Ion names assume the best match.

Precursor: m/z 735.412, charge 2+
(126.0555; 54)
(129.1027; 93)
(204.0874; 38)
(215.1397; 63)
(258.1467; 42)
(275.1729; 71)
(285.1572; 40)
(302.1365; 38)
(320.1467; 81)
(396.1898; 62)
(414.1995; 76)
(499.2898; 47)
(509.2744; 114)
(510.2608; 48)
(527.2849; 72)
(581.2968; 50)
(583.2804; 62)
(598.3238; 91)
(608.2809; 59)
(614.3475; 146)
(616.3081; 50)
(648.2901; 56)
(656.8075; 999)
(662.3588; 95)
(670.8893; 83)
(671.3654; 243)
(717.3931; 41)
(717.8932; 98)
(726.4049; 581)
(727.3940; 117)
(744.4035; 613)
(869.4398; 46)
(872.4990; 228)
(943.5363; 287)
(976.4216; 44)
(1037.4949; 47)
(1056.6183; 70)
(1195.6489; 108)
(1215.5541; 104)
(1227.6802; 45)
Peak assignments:
mz,ion
275.1729,y2
744.4035,y6
872.4990,y7
943.5363,y8
1056.6183,y9
1227.6802,y11
614.3475,y11^2+
670.8893,y12^2+
414.1995,b4
527.2849,b5
598.3238,b6
1195.6489,b11
662.3588,b12^2+
129.1027,y1-18
258.1467,y2-17
396.1898,b4-18
509.2744,b5-18
510.2608,b5-17
581.2968,b6-17
215.1397,a2
499.2898,a5
285.1572,internal LGN
Sequence: ELGNLAKPTRDQK
Est. probability: 0.99
Mods: none; Molecular formula: C62H108N20O21; Monoisotopic mass: 1468.7998 Da; Matched intensity: 48%; Cleavages seen: 8 of 12; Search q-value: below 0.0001; Protein match: Chaperonin GroEL (groEL, Q72AL6); Residues: 130-142; Organism: Nitratidesulfovibrio vulgaris; Observed mass: 1468.809 Da

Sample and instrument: The study's record names Nitratidesulfovibrio vulgaris str. Hildenborough and Methanococcus maripaludis S2. Experimental condition: material: whole cells; medium: CCMA medium, anaerobic, 37 °C; time: stationary phase. Protease: trypsin. The instrument in this experiment was Orbitrap Exploris 480; ions were fragmented by HCD.